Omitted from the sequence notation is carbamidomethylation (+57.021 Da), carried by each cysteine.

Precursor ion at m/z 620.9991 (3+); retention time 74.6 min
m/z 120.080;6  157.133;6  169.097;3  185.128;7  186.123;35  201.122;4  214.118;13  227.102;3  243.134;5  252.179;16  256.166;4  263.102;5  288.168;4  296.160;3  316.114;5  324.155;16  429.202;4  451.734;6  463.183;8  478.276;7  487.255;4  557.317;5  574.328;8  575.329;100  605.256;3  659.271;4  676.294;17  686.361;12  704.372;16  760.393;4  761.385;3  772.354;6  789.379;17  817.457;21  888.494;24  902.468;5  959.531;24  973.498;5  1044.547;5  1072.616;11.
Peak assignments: 252.179 [y2+ +PK[+8.0142]] | 478.276 [y4+ +PE] | 575.329 [y5+ +P] | 288.168 [y5++] | 704.372 [y6+ +E] | 817.457 [y7+ +L] | 888.494 [y8+ +A] | 959.531 [y9+ +A] | 1072.616 [y10+ +L] | 214.118 [b2+ +NV] | 605.256 [b5+ +FDE] | 676.294 [b6+ +A] | 789.379 [b7+ +I] | 902.468 [b8+ +L] | 973.498 [b9+ +A] | 1044.547 [b10+ +A] | 557.317 [y5-H2O+] | 686.361 [y6-H2O+] | 659.271 [b6-NH3+] | 772.354 [b7-NH3+] | 186.123 [a2+] | 761.385 [a7+] | 157.133 [AI-CO internal] | 185.128 [AI internal] | 227.102 [EP internal] | 243.134 [LE internal] | 256.166 [LAA internal] | 263.102 [FD internal] | 316.114 [DEA internal] | 324.155 [EPP internal] | 429.202 [DEAI internal] | 463.183 [FDEA internal] | 120.080 [immonium F]
Proposed peptide: NVFDEAILAALEPPEPK[+8.0142], probability 0.99
Formula: C79[13C]6H133N17[15N]2O27; Theoretical neutral mass: 1859.9760 Da; Precursor mass error: -0.3 ppm; Cleavages seen: 11 of 16; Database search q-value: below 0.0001; Species: Homo sapiens

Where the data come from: Biological source: Homo sapiens. The study asks how the stress granule nucleator G3BP1 partitions mRNAs and proteins under arsenite-induced oxidative stress in prostate cancer PC-3 cells. For proteomics, APEX proximity labelling compared heavy SILAC cells expressing APEX-G3BP1 with light SILAC cells expressing empty APEX vector, with or without arsenite. Biotinylated proteins were pulled down with streptavidin and the light and heavy samples were mixed per run. Sample details: strain: PC-3; material: cells; extract: streptavidin pull-down of APEX-biotinylated proteins; silac mix: light empty-vector APEX control and heavy APEX-G3BP1. Protease: trypsin. Spectra were acquired by HCD fragmentation; the instrument was Orbitrap Fusion Lumos.